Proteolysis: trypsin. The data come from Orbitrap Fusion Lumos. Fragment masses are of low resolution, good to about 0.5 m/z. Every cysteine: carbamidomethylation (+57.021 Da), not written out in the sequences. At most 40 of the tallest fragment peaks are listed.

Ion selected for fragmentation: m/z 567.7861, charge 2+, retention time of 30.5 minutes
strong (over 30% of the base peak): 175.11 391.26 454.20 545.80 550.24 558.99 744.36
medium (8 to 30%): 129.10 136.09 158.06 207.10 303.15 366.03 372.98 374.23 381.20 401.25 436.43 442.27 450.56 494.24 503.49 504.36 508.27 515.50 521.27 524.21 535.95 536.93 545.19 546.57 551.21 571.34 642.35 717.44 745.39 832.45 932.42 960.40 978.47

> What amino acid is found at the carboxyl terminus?
Arginine [R].

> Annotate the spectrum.
| m/z | ion |
|---|---|
| 175.11 | y1+ +R |
| 744.36 | y6+ |
| 391.26 | b3+ +AYR |
| 717.44 | b6+ +PTQ |
| 960.40 | b8+ +NE |
| 158.06 | y1-NH3+ |
| 401.25 | y3-NH3+ |
| 374.23 | b3-NH3+ |
| 571.34 | b5-H2O+ |
| 207.10 | a2+ |
| 372.98 | y6++ or b3-H2O+ |
| 558.99 | precursor-H2O++ |
| 136.09 | imm. Y |
| 745.39 | y6+ M+1 |

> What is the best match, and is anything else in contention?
{"AYRPTQNER": 0.99}

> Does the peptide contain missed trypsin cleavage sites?
None were missed.

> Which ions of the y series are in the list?
y1 and y6.

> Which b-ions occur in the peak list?
b3, b6 and b8.